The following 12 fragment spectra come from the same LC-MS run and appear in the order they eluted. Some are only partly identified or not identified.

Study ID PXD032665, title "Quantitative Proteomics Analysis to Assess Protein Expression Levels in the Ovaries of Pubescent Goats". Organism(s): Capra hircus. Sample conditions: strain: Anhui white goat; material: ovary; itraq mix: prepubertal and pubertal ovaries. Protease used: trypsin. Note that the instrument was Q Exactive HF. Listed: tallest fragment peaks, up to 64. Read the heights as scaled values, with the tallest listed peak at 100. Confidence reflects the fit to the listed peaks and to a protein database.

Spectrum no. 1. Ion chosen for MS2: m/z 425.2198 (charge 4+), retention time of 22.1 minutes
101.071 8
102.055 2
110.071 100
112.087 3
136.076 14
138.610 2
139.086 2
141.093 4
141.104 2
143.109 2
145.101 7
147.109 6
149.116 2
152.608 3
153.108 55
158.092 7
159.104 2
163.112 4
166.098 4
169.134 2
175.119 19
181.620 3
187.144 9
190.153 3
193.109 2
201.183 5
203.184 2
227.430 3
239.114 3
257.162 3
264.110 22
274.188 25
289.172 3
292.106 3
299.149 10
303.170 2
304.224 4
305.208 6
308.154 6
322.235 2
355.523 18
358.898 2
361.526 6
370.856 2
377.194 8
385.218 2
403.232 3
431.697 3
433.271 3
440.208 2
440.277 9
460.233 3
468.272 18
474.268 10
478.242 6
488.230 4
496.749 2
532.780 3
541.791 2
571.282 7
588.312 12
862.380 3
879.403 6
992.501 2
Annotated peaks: y1 175.12, y2 274.19, y3 403.23, y4 474.27, y5 588.31, y8 879.40, y8 2+ 440.21, y9 992.50, y9 2+ 496.75, b1 468.27, b2 2+ 303.17, b7 3+ 370.86, y1-NH3 158.09, y2-NH3 257.16, y3-H2O 385.22, y5-NH3 571.28, y8-NH3 862.38, y8-NH3 2+ 431.70, y9-NH3 2+ 488.23, a1 440.28, internal HT 239.11, internal N(-nh3)GH 292.11, imm(E) 102.06, imm(H) 110.07, imm(R-NH3) 112.09, imm(Y) 136.08
Proposed peptides:
1) (itraq8)-YHTIN(-nh3)GHNAEVR | 0.65
2) (itraq8)-YHTINGHN(-nh3)AEVR | 0.05
3) something else | 0.30
The doubt is over which residue is modified.
Neutral mass: 1696.850 Da

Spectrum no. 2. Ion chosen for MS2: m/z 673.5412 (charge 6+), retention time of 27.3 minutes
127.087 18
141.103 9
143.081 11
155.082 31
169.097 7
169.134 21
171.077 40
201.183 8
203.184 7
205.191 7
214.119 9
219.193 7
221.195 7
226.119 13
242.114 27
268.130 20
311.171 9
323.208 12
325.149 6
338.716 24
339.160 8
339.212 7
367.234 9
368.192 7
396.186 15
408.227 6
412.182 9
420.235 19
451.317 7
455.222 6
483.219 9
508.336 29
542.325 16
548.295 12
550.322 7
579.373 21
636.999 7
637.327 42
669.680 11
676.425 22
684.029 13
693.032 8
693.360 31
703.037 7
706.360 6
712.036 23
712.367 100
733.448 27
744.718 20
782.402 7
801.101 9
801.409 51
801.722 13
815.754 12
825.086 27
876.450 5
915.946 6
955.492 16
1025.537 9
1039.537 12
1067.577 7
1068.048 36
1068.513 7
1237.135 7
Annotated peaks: y1 451.32, y2 508.34, y3 579.37, y4 676.43, y4 2+ 338.72, y5 733.45, b4 801.41
Proposed peptides:
1) (itraq8)-HDPFGIVEGLMTTVHAITATQK(itraq8)TMDGPAGK(itraq8) | 0.60
2) something else | 0.40
Neutral mass: 4035.204 Da

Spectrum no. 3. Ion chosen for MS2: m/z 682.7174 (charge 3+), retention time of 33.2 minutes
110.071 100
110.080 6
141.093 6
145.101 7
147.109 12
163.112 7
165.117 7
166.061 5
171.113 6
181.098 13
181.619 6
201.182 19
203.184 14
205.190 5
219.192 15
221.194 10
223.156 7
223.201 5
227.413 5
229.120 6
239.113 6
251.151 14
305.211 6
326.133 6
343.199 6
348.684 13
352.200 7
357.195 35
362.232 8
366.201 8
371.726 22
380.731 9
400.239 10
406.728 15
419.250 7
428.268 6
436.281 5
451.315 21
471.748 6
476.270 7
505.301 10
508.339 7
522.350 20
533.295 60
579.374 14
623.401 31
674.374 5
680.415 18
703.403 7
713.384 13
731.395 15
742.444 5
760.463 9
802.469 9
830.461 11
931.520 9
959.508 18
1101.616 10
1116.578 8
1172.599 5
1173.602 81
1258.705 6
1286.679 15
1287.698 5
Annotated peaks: -
Proposed peptides: unidentified
Neutral mass: 2045.130 Da

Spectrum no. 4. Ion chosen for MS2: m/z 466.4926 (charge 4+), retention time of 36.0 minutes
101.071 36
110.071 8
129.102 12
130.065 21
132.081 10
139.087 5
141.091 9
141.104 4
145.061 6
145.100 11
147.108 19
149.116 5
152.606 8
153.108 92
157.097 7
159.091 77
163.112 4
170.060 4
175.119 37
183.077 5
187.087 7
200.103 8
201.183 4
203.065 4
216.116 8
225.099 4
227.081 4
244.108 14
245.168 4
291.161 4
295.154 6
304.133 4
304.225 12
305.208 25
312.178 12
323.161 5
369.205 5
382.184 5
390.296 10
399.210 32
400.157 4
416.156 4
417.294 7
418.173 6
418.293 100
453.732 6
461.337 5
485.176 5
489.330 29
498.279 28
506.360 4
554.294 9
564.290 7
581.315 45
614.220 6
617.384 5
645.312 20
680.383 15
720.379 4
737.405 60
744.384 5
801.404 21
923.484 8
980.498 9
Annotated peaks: y1 175.12, y2 312.18, y3 399.21, y4 498.28, y5 645.31, y5 2+ 323.16, y6 744.38, y7 801.40, b1 418.29, b2 489.33, b3 617.38, y2-NH3 295.15, y3-NH3 382.18, y5-CH4SO 581.32, y5-CH4SO 2+ 291.16, y6-CH4SO 680.38, y7-CH4SO 737.41, y8-CH4SO 923.48, a1 390.30, a2 461.34, internal GV-CO 129.10, internal GV 157.10, internal AQ 200.10, internal SN(deam) 203.07, internal SH 225.10, internal GW 244.11, internal GVM(ox) 304.13, internal N(deam)GWG 416.16, imm(Q) 101.07, imm(H) 110.07, imm(W) 159.09
Proposed peptides:
1) (itraq8)-LAQSN(deam)GWGVM(ox)VSHR | 0.85
2) (itraq8)-LAQSNGWGVM(ox)VSHR isolated at M+1 | 0.05
Either deamidation, or the instrument picked a heavier isotope.
Backbone bonds with an ion: 10 of 13 | Neutral mass: 1861.941 Da

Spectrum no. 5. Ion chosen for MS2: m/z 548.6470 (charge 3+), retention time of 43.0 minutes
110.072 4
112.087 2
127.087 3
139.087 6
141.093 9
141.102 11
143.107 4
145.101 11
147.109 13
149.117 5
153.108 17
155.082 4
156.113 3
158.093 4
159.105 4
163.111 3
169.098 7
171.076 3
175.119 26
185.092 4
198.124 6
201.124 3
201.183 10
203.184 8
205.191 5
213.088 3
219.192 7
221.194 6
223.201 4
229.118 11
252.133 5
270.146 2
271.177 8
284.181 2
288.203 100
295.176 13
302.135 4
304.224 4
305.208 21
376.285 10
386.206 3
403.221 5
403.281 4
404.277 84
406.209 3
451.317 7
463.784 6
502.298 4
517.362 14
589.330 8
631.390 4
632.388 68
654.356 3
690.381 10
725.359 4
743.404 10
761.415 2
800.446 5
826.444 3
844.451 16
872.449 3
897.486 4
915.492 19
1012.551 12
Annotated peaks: y1 175.12, y2 288.20, y4 502.30, y5 589.33, y6 690.38, y7 761.42, y8 844.45, y9 915.49, y10 1012.55, b1 404.28, b2 517.36, b3 632.39, y1-NH3 158.09, y2-NH3 271.18, y3-NH3 386.21, y7-H2O 743.40, y8-H2O 826.44, y9-H2O 897.49, a1 376.29, internal AT(-h2o)-CO 127.09, internal PA-CO 141.10, internal AT(-h2o) 155.08, internal PA 169.10, internal DP-CO 185.09, internal ID-CO 201.12, internal DP 213.09, internal ID 229.12, internal PAT(-h2o) 252.13, internal SVD 302.14, imm(R-NH3) 112.09
Proposed peptides:
1) (itraq8)-VIDPAT(-h2o)ATSVDLR | 0.80
2) (itraq8)-VIDPATAT(-h2o)SVDLR | 0.10
The doubt is over which residue is modified.
Neutral mass: 1642.919 Da

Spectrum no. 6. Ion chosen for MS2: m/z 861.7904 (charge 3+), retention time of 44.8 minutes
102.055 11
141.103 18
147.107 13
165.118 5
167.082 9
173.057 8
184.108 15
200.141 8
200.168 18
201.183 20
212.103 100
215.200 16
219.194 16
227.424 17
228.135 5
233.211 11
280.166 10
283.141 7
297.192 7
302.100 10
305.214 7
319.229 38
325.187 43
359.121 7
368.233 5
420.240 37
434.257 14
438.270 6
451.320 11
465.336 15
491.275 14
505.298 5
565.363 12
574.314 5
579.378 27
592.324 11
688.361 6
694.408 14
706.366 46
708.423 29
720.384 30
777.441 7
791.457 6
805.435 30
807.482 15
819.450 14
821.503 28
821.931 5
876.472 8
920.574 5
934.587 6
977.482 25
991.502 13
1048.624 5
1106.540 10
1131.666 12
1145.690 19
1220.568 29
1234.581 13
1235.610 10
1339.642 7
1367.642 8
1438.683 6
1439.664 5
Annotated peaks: y1 451.32, y2 565.36, y3 708.42, y4 821.50, y5 934.59, y6 1048.62, y7 1145.69, b1 420.24, b2 491.28, b3 592.32, b4 706.37, b5 805.44, b7 977.48, b8 1106.54, b10 1220.57, b11 1367.64, b12 1438.68, b3-H2O 574.31, b4-H2O 688.36, a5 777.44, a11 1339.64, internal APN 283.14, internal GDE 302.10, internal PNI 325.19, internal GDEG 359.12, internal PNIL 438.27, imm(E) 102.06, tag ion 305.21
Proposed peptides:
1) (itraq8)-DATNVGDEGGFAPNILE(me)NK(itraq8) | 0.80
2) something else | 0.20
Neutral mass: 2582.349 Da

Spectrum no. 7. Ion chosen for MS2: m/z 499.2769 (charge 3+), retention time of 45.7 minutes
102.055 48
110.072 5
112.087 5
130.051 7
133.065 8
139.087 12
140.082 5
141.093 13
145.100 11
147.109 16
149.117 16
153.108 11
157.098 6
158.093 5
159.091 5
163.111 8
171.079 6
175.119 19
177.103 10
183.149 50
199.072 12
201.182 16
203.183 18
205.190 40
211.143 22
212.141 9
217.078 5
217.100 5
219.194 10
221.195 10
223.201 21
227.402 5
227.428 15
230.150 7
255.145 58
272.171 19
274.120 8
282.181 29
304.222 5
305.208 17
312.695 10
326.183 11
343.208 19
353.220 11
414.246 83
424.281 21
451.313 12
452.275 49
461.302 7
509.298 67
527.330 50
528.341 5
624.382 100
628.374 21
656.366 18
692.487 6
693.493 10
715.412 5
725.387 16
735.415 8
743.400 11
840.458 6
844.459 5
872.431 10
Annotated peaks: y1 175.12, y2 272.17, y3 343.21, y4 414.25, y5 527.33, y6 624.38, y6 2+ 312.70, y8 840.46, b1 452.28, b2 509.30, b3 656.37, b4 743.40, y1-NH3 158.09, y2-NH3 255.15, y3-NH3 326.18, y7-H2O 735.42, b4-H2O 725.39, a1 424.28, a3 628.37, internal PL-CO 183.15, internal PL 211.14, internal PLA 282.18, internal PLAA 353.22, imm(E) 102.06, imm(R-NH3) 112.09
Proposed peptides:
1) (itraq8)-FGFSEPLAAPR | 0.99
Backbone bonds with an ion: 10 of 10 | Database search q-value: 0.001 | Neutral mass: 1494.809 Da | Termini: one end was not made by the enzyme

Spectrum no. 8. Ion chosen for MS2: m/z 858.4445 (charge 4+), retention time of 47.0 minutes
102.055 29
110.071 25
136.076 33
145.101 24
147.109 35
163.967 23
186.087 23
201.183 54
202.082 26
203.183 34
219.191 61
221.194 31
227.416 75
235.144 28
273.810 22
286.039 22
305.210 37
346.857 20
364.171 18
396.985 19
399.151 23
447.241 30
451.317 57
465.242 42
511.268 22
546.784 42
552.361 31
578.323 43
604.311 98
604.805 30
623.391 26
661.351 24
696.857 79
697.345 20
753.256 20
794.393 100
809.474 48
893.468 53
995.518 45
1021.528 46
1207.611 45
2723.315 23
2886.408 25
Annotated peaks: y1 451.32, y2 552.36, y3 623.39, y5 809.47, y7 995.52, y9 1207.61, y9 2+ 604.31, b1 465.24, b2 578.32, b4 794.39, b5 893.47, b6 1021.53, y8-H2O 2+ 546.78, internal GQ 186.09, internal SN 202.08, internal PN(deam)GE 399.15, imm(E) 102.06, imm(Y) 136.08, tag ion 305.21
Proposed peptides:
1) (itraq8)-C(cam)ISEVQASNVVLGQYVGNPN(deam)GEGEATK(itraq8) isolated at M+1 | 0.85
2) something else | 0.15
Backbone bonds with an ion: 11 of 26 | Neutral mass: 3429.749 Da (M+1 peak)

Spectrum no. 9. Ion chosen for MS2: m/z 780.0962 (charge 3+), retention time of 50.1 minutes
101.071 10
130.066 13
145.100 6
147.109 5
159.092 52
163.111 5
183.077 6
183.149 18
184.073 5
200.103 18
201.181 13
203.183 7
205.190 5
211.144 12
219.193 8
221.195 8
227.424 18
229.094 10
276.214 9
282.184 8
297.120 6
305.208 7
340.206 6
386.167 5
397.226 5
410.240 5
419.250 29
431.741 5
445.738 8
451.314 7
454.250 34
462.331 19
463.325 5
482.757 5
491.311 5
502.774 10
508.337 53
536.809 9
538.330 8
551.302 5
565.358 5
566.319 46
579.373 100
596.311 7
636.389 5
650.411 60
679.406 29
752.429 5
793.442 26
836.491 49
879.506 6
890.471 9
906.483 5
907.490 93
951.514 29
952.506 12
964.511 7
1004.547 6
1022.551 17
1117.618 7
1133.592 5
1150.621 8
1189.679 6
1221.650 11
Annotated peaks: -
Proposed peptides: unidentified
Neutral mass: 2337.267 Da

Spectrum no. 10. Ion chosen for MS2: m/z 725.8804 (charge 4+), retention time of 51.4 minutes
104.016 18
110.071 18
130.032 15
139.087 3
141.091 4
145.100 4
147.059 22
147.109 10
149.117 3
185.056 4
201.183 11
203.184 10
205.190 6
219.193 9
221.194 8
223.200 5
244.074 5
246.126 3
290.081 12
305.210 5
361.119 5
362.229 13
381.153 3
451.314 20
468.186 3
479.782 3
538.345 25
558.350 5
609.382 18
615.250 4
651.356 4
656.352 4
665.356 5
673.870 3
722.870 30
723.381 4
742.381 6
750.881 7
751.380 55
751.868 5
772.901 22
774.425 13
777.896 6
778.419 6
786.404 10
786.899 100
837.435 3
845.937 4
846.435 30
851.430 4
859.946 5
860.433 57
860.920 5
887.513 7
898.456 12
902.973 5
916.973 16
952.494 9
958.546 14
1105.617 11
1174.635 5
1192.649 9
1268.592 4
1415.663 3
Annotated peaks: -
Proposed peptides: no confident match
Neutral mass: 2899.492 Da

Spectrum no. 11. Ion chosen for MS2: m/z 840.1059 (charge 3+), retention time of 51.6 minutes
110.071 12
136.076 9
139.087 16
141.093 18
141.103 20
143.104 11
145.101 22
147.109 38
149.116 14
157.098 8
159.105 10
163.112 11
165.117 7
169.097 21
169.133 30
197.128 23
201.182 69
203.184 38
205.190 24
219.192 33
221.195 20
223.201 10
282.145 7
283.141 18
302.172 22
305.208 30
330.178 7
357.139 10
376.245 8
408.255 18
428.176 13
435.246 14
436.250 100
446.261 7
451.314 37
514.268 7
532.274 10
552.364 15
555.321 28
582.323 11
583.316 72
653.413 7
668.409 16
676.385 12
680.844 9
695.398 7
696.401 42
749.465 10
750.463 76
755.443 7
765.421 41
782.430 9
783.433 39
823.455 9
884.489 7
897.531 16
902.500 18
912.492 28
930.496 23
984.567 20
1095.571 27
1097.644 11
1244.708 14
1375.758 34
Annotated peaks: y3 302.17, b1 376.25, b4 676.39, b5 823.46, b8 1095.57, tag ion 305.21
Proposed peptides:
1) (itraq8)-AQTAFSANPANPAILSEASAPVS | 0.50
2) something else | 0.50
Neutral mass: 2517.296 Da

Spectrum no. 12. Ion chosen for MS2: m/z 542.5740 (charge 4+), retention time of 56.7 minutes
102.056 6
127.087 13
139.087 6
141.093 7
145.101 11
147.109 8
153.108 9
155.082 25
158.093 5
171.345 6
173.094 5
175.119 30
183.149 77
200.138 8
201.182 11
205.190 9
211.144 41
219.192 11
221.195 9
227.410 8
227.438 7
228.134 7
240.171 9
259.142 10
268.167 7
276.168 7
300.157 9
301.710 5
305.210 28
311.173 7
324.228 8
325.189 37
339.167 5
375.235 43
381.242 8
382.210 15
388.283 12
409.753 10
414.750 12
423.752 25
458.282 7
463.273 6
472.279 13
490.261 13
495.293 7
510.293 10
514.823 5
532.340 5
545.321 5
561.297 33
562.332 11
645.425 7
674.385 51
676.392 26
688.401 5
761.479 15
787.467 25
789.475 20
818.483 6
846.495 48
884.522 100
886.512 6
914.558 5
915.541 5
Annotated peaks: y1 175.12, y2 276.17, y3 375.24, y4 490.26, y5 561.30, y6 674.39, y7 787.47, y8 884.52, b4 676.39, b5 789.48, b6 846.50, b6 2+ 423.75, b7 2+ 472.28, y1-NH3 158.09, y2-NH3 259.14, b2-NH3 545.32, b6-H2O 2+ 414.75, b7-H2O 2+ 463.27, a5 761.48, internal GP-CO 127.09, internal GP 155.08, internal PL-CO 183.15, internal LN-CO 200.14, internal PL 211.14, internal LN 228.13, internal LGP 268.17, internal LAD 300.16, internal IPL 324.23, internal PLN 325.19, internal GPLN 382.21, internal PLLAD 510.29, imm(E) 102.06, tag ion 305.21
Proposed peptides:
1) K(itraq8)EGGLGPLNIPLLADVTR | 0.50
2) (itraq8)-KEGGLGPLNIPLLADVTR | 0.45
The doubt is over which residue is modified.
Neutral mass: 2166.267 Da